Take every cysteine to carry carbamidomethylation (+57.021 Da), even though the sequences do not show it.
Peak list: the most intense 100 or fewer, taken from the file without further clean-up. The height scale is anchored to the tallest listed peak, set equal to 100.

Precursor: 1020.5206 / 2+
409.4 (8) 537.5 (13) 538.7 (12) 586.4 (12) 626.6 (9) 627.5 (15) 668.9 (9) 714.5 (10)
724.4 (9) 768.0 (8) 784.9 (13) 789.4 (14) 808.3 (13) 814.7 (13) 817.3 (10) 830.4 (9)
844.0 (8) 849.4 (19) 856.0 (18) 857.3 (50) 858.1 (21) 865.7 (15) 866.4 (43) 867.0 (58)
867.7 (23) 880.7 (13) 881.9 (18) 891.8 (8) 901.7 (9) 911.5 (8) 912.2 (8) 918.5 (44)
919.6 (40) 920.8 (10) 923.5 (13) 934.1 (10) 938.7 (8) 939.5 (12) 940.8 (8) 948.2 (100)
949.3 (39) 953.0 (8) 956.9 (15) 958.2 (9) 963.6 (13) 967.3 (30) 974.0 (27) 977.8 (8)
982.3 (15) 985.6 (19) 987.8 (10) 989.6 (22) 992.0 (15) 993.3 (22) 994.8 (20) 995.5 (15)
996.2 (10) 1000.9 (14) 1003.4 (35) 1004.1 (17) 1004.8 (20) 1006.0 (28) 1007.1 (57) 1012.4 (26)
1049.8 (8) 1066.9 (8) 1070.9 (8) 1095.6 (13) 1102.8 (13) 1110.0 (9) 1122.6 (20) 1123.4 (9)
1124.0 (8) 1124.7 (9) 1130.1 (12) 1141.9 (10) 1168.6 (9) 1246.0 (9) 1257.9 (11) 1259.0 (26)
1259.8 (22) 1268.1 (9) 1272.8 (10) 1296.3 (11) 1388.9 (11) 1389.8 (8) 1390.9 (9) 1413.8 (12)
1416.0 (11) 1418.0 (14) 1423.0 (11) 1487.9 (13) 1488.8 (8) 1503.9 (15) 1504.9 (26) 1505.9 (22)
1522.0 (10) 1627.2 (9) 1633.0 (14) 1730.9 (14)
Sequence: CRVPIYEPLEMDKVYK
ID confidence: 99%
Formula: C92H146N22O26S2 | Theoretical neutral mass: 2039.0220 Da | Error: +2.3 ppm | Share of listed intensity explained: 11% | Bond coverage: 6 of 15 | Protein match: 5'-nucleotidase (Nt5e, Q61503) | Location: 481-496 | Precursor neutral mass: 2039.027 Da
Peak labels: y3 at 409.4, y4 at 537.5, b6 at 789.4, b14++ at 866.4, b7 at 918.5, y15++ at 940.8, y9 at 1122.6, b12 at 1503.9, b14 at 1730.9

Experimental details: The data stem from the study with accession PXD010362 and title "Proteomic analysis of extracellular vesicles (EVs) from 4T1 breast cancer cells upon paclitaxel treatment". Derived from Mus musculus. Sample details: strain: 4T1; material: extracellular vesicles; treatment: vehicle (cremophor); time: 72 h; medium: EV-depleted medium with 5% FBS. Data were collected on LTQ Orbitrap Elite. Fragment m/z values are accurate only to about 0.5.